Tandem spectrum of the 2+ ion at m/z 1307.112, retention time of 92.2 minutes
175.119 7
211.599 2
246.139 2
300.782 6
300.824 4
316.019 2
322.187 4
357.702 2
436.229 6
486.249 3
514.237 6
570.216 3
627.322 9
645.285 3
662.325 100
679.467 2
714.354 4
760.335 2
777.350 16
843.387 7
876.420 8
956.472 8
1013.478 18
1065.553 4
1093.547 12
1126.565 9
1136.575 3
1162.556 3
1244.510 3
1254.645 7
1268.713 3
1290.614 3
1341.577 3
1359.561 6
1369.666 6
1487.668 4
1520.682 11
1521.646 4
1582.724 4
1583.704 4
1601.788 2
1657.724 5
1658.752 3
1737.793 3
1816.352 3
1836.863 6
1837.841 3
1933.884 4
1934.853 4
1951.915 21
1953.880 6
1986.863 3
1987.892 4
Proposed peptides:
#1 GTFAHLSELHC[+47.9847]DKLHVDPENFR | probable, 90%
Calculated mass: 2612.2078 Da | Bonds covered: 16 of 21
Peak assignments: 175.119: y1; 322.187: y2; 436.229: y3; 662.325: y5; 777.350: y6; 876.420: y7; 1013.478: y8; 1126.565: y9; 1254.645: y10; 1369.666: y11; 1520.682: y12; 1657.724: y13; 1986.863: y16; 514.237: b5; 627.322: b6; 714.354: b7; 843.387: b8; 956.472: b9; 1093.547: b10; 1359.561: b12; 1487.668: b13; 1737.793: b15; 1836.863: b16; 1951.915: b17; 760.335: y6-17; 1582.724: b14-18; 1583.704: b14-17; 1933.884: b17-18; 1934.853: b17-17

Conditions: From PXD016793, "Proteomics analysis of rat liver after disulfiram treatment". Organism(s): Rattus norvegicus. Recorded for this sample: strain: Sprague-Dawley; material: liver; treatment: disulfiram; dose: 100 mg/kg body weight; medium: standard diet; time: 12 weeks. Proteins were subjected to digestion with trypsin. Fragmentation: HCD; instrument: Q Exactive.